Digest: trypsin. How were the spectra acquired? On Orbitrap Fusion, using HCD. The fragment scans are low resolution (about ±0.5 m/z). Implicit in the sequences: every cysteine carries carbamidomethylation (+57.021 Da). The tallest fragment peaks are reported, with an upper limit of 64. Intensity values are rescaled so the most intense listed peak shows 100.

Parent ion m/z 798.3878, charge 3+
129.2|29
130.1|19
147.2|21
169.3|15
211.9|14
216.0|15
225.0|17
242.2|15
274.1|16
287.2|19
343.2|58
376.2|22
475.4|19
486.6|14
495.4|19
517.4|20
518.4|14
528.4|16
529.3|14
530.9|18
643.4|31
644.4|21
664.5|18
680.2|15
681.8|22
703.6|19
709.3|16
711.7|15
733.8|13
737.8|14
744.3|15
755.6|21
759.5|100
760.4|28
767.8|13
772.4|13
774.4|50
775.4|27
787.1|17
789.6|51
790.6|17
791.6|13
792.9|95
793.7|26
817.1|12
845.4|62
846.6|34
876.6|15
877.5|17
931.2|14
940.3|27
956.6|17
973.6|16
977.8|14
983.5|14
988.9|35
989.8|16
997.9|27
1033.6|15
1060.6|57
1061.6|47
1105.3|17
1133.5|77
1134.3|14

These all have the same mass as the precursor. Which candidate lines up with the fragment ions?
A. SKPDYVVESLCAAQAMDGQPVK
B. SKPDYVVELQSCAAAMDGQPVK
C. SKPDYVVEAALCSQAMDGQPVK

Option C: SKPDYVVEAALCSQAMDGQPVK.

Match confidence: 0.98
Ions assigned: 845.4 y8, 343.2 y3, 1060.6 y10 or b10, 789.6 b7, 774.4 y7, 643.4 y6, 129.2 y1-H2O, 775.4 y7 13C, 147.2 y1, 495.4 b9²⁺, 530.9 b10²⁺ or y10²⁺, 790.6 b7 13C, 973.6 y9, 528.4 y5, 983.5 y18²⁺